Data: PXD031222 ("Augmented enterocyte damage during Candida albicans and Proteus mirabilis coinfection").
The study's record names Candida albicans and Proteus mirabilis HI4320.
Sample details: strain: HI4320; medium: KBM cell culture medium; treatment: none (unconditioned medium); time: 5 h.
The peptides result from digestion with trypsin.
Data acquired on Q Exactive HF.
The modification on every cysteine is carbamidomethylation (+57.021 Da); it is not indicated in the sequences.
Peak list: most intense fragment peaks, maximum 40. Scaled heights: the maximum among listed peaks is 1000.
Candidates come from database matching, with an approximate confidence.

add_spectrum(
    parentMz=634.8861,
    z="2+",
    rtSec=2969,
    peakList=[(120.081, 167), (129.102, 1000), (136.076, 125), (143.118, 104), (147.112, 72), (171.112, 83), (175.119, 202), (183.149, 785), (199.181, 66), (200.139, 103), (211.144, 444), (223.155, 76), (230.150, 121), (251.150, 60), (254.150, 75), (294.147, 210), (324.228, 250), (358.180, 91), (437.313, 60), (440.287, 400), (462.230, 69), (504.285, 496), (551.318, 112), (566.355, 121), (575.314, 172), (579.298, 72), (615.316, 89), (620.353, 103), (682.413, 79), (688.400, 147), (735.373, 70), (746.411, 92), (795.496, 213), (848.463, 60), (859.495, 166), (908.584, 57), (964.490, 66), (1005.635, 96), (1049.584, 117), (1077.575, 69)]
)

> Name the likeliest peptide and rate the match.
AKPILLEPIM(+15.99)K
Probability correct: 0.99

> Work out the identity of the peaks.
129.102 (y1-H2O) | 504.285 (y4) | 440.287 (y4-CH4SO) | 795.496 (y7-CH4SO) | 294.147 (y2) | 859.495 (y7) | 230.150 (y2-CH4SO) | 200.139 (b2) | 1005.635 (y9-CH4SO) | 746.411 (y6) | 615.316 (y5-H2O) | 682.413 (y6-CH4SO) | 147.112 (y1) | 908.584 (y8-CH4SO)

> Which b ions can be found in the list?
b2.

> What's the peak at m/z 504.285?
That peak, m/z 504.285, is y4: the last 4 residues (PIMK), charge 1+.

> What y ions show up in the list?
y1, y2, y4, y6 and y7.

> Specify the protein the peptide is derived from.
Elongation factor G (fusA, B4EYV7, Proteus mirabilis), residues 607 to 617.